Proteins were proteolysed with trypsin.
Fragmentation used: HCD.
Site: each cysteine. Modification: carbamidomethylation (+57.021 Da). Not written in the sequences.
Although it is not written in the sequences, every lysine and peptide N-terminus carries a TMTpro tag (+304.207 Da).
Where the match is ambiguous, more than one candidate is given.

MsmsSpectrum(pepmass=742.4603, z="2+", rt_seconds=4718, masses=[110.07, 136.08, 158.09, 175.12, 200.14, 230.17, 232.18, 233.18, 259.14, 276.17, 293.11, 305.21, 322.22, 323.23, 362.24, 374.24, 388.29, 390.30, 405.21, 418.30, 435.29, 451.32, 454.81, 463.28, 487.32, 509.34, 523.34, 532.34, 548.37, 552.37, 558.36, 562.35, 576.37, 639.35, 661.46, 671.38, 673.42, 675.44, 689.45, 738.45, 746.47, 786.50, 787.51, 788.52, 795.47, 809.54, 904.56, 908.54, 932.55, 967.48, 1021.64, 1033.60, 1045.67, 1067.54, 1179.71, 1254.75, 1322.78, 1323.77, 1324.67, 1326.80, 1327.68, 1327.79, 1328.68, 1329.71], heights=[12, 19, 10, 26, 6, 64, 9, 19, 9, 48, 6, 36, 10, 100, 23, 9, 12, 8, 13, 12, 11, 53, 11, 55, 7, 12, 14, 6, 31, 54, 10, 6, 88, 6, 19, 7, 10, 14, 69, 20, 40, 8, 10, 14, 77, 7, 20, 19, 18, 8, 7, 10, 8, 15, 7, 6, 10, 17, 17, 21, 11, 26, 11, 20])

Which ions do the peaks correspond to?
451.32 y1+, 552.37 y2+, 738.45 y3+, 795.47 y4+, 1021.64 y6+, 362.24 b1+, 463.28 b2+, 576.37 b3+, 689.45 b4+, 746.47 b5+, 932.55 b6+, 1033.60 b7+, 558.36 b3-H2O+, 435.29 a2+, 548.37 a3+, 661.46 a4+, 904.56 a6+, 305.21 whole tag

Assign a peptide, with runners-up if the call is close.
GTLIGWTK (0.99)
Apparently also in the isolation window: ISGLIYEETR, charge 2, m/z 742.92; its peaks: 175.12 y1+, 276.17 y2+, 405.21 y3+, 562.35 b3+, 675.44 b4+, 788.52 b5+, 1067.54 y9+